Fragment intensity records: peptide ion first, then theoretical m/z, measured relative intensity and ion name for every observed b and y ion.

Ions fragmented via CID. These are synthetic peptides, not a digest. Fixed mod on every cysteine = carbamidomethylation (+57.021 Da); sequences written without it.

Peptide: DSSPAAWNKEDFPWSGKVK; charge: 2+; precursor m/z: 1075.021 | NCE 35
374.276 (2) (y3);
387.151 (1) (b4);
431.298 (5) (y4);
458.188 (1) (b5);
518.330 (8) (y5);
529.225 (3) (b6);
532.282 (1) (y9++);
601.260 (1) (b11++);
704.409 (5) (y6);
715.305 (10) (b7);
723.320 (2) (b13++);
801.462 (50) (y7);
810.912 (9) (y13++);
816.360 (4) (b14++);
829.348 (5) (b8);
846.431 (15) (y14++);
859.876 (3) (b15++);
881.949 (3) (y15++);
888.387 (2) (b16++);
930.476 (78) (y16++);
948.530 (97) (y8);
952.434 (4) (b17++);
957.442 (2) (b9);
973.992 (21) (y17++);
1001.968 (36) (b18++);
1017.508 (100) (y18++);
1063.557 (12) (y9);
1086.485 (13) (b10);
1192.600 (23) (y10);
1201.512 (74) (b11);
1320.695 (16) (y11);
1348.580 (26) (b12);
1434.738 (35) (y12);
1445.633 (2) (b13);
1620.817 (16) (y13);
1631.713 (4) (b14);
1691.854 (4) (y14);
1718.745 (3) (b15);
1762.891 (2) (y15);
1775.766 (2) (b16);
1859.944 (2) (y16);
1903.861 (2) (b17)

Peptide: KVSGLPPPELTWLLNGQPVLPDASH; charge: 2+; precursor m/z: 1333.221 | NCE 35
372.224 (1) (b4);
429.173 (2) (y4);
485.308 (37) (b5);
526.226 (100) (y5);
582.361 (9) (b6);
624.323 (2) (y12++);
639.310 (37) (y6);
653.364 (2) (b12++);
679.414 (5) (b7);
738.378 (2) (y7);
766.448 (1) (b14++);
776.466 (1) (b8);
823.469 (1) (b15++);
824.428 (2) (y15++);
835.431 (100) (y8);
905.509 (10) (b9);
945.491 (3) (y17++);
963.489 (5) (y9);
964.536 (6) (b18++);
1018.593 (13) (b10);
1020.511 (76) (y10);
1042.544 (6) (y19++);
1070.612 (3) (b20++);
1119.641 (15) (b11);
1134.554 (34) (y11);
1147.613 (1) (y21++);
1176.123 (2) (y22++);
1176.652 (2) (b22++);
1219.639 (5) (y23++);
1247.638 (22) (y12);
1255.686 (3) (b24++);
1305.720 (15) (b12)

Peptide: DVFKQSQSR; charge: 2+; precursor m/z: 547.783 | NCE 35
175.119 (6) (y1);
215.103 (8) (b2);
239.124 (1) (y4++);
262.151 (5) (y2);
303.154 (5) (y5++);
309.666 (1) (b5++);
353.182 (1) (b6++);
362.171 (7) (b3);
367.201 (18) (y6++);
390.210 (6) (y3);
417.211 (1) (b7++);
440.735 (100) (y7++);
460.727 (3) (b8++);
477.242 (54) (y4);
490.266 (55) (b4);
490.270 (55) (y8++);
605.300 (91) (y5);
618.325 (11) (b5);
705.357 (7) (b6);
733.395 (31) (y6);
833.415 (6) (b7);
880.464 (22) (y7);
920.447 (3) (b8)

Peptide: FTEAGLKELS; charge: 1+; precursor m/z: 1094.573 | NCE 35
348.177 (1) (y3);
378.166 (1) (b3);
449.203 (1) (b4);
476.271 (11) (y4);
506.225 (2) (b5);
589.356 (3) (y5);
619.309 (14) (b6);
646.377 (7) (y6);
717.414 (10) (y7);
747.404 (9) (b7);
846.457 (4) (y8);
876.446 (51) (b8);
947.504 (1) (y9);
989.530 (100) (b9)

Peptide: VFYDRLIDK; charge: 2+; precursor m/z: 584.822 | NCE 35
247.144 (27) (b2);
262.140 (33) (y2);
322.708 (2) (y5++);
341.171 (1) (b5++);
375.224 (7) (y3);
380.222 (1) (y6++);
397.713 (2) (b6++);
410.207 (2) (b3);
454.255 (2) (b7++);
461.753 (46) (y7++);
488.308 (6) (y4);
511.769 (4) (b8++);
525.234 (20) (b4);
535.287 (84) (y8++);
644.409 (55) (y5);
681.336 (9) (b5);
759.436 (25) (y6);
794.420 (27) (b6);
907.504 (92) (b7);
922.499 (100) (y7);
1022.531 (94) (b8);
1069.568 (11) (y8)